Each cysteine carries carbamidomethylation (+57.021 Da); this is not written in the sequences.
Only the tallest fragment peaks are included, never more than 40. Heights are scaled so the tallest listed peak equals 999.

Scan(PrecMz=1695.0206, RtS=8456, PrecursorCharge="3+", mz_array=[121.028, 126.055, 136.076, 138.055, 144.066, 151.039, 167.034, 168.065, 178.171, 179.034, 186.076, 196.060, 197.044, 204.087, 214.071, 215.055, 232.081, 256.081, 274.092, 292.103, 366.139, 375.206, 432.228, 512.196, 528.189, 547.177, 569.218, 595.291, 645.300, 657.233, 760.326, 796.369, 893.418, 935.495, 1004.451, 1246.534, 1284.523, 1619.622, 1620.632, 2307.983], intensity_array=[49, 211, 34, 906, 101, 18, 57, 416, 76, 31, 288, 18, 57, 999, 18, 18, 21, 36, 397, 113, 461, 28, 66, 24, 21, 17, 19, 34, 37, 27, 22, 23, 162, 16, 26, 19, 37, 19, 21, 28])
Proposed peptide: unassigned

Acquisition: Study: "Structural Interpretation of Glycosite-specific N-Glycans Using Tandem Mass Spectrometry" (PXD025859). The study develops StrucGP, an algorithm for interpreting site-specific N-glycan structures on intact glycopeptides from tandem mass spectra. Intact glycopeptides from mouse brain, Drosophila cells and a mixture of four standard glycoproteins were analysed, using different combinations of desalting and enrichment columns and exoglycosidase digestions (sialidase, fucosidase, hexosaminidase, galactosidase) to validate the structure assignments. Recorded for this sample: organism: Mus musculus; material: brain; treatment: untreated; extract: C18 desalting, MAX then HILIC glycopeptide enrichment. enzyme=trypsin. For these measurements the instrument was Orbitrap Fusion Lumos and fragmentation was done by HCD.